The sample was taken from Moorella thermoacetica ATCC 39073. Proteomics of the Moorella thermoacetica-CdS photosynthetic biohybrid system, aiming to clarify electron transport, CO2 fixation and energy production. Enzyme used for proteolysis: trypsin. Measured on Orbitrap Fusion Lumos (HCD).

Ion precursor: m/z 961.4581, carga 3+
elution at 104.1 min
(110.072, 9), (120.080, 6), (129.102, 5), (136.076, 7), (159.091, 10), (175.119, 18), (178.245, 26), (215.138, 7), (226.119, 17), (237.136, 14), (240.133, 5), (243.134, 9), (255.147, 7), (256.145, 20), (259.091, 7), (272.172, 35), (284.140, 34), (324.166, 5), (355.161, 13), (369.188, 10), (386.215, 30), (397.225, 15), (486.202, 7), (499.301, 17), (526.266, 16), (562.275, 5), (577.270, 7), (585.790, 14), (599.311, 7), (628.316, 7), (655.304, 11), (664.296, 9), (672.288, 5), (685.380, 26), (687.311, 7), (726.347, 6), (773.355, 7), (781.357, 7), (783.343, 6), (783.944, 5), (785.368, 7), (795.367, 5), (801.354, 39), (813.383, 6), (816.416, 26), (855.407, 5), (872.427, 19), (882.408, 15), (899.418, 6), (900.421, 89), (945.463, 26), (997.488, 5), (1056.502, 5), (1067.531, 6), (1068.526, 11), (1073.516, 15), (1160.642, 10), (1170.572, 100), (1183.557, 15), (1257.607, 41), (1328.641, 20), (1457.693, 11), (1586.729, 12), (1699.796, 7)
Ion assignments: 175.119 is y(1) +R, 272.172 is y(2) +P, 386.215 is y(3) +N, 499.301 is y(4) +I, 685.380 is y(5) +W, 816.416 is y(6) +M, 945.463 is y(7) +E, 1073.516 is y(8) +Q, 1170.572 is y(9) +P, 585.790 is y(9) 2+, 1257.607 is y(10) +S, 1328.641 is y(11) +A, 1457.693 is y(12) +E, 1586.729 is y(13) +E, 1699.796 is y(14) +L, 237.136 is b(2) +VH, 324.166 is b(3) +S, 687.311 is b(6) +TFD, 801.354 is b(7) +N, 900.421 is b(8) +V, 1183.557 is b(10) +PW, 813.383 is b(14) 2+, 255.147 is y(2)-NH3, 369.188 is y(3)-NH3, 1056.502 is y(8)-NH3, 783.343 is b(7)-H2O, 882.408 is b(8)-H2O, 773.355 is a(7), 872.427 is a(8), 215.138 is LE-CO internal, 226.119 is PQ internal, 243.134 is LE internal, 256.145 is PW-CO internal, 259.091 is EE internal, 284.140 is PW internal, 355.161 is PQE internal, 397.225 is PWL internal, 486.202 is PQEM internal, 526.266 is PWLE internal, 726.347 is PWLEEA internal, 785.368 is PQEMWI internal, 110.072 is imm H, 120.080 is imm F, 159.091 is imm W
Potential peptides:
1. VHSTFDNVPWLEEASPQEMWINPR | 0.99
Mods: none
Monoisotopic mass: 2881.3494 Da
Intensity explained: 84%
Cleavages seen: 19 of 23
Order not shown by the fragments: V1-H2, T4-D6, P9-W10